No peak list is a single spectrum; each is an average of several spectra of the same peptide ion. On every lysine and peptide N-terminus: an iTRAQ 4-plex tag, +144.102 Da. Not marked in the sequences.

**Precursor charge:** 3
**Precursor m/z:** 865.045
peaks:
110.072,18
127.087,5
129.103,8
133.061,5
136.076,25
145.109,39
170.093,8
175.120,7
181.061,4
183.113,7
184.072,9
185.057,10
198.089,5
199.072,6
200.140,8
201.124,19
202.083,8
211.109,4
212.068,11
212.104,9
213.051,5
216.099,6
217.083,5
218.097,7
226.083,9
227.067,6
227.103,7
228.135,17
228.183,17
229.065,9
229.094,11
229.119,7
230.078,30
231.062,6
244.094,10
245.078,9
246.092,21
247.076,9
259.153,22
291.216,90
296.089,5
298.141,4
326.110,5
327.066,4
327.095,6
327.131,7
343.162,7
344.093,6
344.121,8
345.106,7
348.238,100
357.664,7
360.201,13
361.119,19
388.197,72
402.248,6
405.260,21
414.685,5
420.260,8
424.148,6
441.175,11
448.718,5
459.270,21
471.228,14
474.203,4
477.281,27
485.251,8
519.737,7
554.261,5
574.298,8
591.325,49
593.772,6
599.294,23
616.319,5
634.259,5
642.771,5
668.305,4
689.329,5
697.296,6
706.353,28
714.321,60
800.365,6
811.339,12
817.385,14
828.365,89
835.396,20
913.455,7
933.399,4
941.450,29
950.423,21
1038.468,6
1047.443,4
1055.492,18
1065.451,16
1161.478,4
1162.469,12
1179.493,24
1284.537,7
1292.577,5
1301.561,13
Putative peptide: NEPNDNINMDINDDEDNEGK
Estimated confidence: 99%
Mods: only the fixed ones
Molecular formula: C97[13C]6H161N29[15N]2O45S
Calculated monoisotopic mass: 2592.1126 Da
Cleavages seen: 18 of 19
Residues whose order the peaks leave open: M9-D10
Fragment annotation: 145.109 is tag ion | 200.140 is internal NI-CO | 201.124 is internal DI-CO | 202.083 is internal ND-CO | 212.104 is internal PN | 216.099 is internal NE-CO | 217.083 is internal DE-CO | 218.097 is internal NM-CO | 226.083 is internal NE-H2O | 227.067 is internal DE-H2O | 227.103 is internal EP | 228.135 is internal NI | 229.119 is internal DI | 230.078 is internal ND | 231.062 is internal DD | 244.094 is internal NE | 245.078 is internal DE | 246.092 is internal NM | 247.076 is internal MD | 259.153 is b1 | 291.216 is y1 | 327.131 is internal PND | 343.162 is internal DNI | 344.121 is internal NDN | 345.106 is internal NDD | 348.238 is y2 | 360.201 is a2 | 361.119 is internal NMD | 388.197 is b2 | 441.175 is internal PNDN | 459.270 is y3-H2O | 474.203 is internal INMD | 477.281 is y3 | 485.251 is b3 | 554.261 is internal PNDNI | 574.298 is y4-NH3 | 591.325 is y4 | 599.294 is b4 | 668.305 is internal PNDNIN | 689.329 is y5-NH3 | 697.296 is b5-NH3 | 706.353 is y5 | 714.321 is b5 | 800.365 is a6 | 811.339 is b6-NH3 | 817.385 is y6-H2O | 828.365 is b6 | 835.396 is y6 | 913.455 is a7 | 933.399 is y7-NH3 | 941.450 is b7 | 950.423 is y7 | 1038.468 is b8-NH3 | 1047.443 is y8-H2O | 1055.492 is b8 | 1065.451 is y8 | 1161.478 is y9-H2O | 1162.469 is y9-NH3 | 1179.493 is y9 | 1284.537 is b10-NH3 | 1292.577 is y10 | 1301.561 is b10

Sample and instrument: Species sampled: Plasmodium falciparum. Fragmentation: HCD.